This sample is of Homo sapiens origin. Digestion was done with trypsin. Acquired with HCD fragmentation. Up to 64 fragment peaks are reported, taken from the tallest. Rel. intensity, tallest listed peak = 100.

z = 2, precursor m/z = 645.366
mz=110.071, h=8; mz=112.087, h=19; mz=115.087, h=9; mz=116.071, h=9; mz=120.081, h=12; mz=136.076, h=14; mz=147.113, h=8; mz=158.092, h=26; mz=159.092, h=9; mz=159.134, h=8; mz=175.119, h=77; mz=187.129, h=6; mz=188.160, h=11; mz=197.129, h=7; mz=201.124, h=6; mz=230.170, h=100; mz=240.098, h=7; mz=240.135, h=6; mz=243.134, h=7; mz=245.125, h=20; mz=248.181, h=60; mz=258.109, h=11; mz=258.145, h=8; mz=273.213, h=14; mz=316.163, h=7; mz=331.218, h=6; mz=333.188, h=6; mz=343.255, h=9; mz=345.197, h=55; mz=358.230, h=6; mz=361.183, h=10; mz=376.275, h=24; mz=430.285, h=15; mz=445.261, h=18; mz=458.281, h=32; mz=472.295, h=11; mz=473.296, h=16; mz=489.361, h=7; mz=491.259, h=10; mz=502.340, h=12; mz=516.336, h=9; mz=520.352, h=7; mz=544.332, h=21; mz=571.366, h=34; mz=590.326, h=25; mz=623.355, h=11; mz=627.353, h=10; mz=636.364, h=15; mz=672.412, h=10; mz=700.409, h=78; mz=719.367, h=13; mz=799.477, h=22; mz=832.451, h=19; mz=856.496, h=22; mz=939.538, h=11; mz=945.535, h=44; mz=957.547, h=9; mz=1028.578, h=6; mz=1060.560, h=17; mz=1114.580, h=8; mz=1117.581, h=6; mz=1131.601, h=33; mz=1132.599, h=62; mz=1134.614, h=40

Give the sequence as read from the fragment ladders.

Since the precursor at m/z 645.366 has charge 2+, its neutral mass is 1288.717 Da.

Stepping through the y ions from the C-terminus, beginning from water plus a proton (19.018):
y1 175.119: +156.101 = R
y3 333.188: +158.069 = a gap, perhaps A + S, or G + T
y5 491.259: +158.071 = a gap, perhaps A + S, or G + T
y6 590.326: +99.067 = V
y7 719.367: +129.041 = E
y8 832.451: +113.084 = L/I
y9 945.535: +113.084 = L/I
MH+ minus the last y ion: 344.19 = D with the terminal +229.16

b series, N-terminal residue first, counted from a proton (1.007):
b1 345.197: +344.190 = D with the terminal +229.16
b2 458.281: +113.084 = L/I
b3 571.366: +113.085 = L/I
b4 700.409: +129.043 = E
b5 799.477: +99.068 = V
b6 856.496: +57.019 = G
b7 957.547: +101.051 = T
b8 1028.578: +71.031 = A
(MH+ - H2O) less the final b ion: 243.14 = a gap, perhaps R + S

Given the precursor mass, the b ion at 1028.578 and the y ion at 175.119 break bonds that are 87.03 apart: S

The sequence assigned to this spectrum is (+229.16)-DLLEVGTASR, and its computed mass is 1288.719 Da. These steps cannot tell L from I.

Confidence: 99%
Fragment assignments:
175.119	y1 +R
333.188	y3 +AS
491.259	y5 +GT
590.326	y6 +V
719.367	y7 +E
832.451	y8 +L
945.535	y9 +L
345.197	b1 +(+229.16)-D
458.281	b2 +L
571.366	b3 +L
700.409	b4 +E
799.477	b5 +V
856.496	b6 +G
957.547	b7 +T
1028.578	b8 +A
158.092	y1-NH3
245.125	y2-NH3
316.163	y3-NH3
939.538	b7-H2O
430.285	a2
672.412	a4
636.364	prec-H2O(2+)
240.135	internal VGT-H2O
243.134	internal LE
258.145	internal VGT
112.087	imm(R-NH3)
230.170	whole tag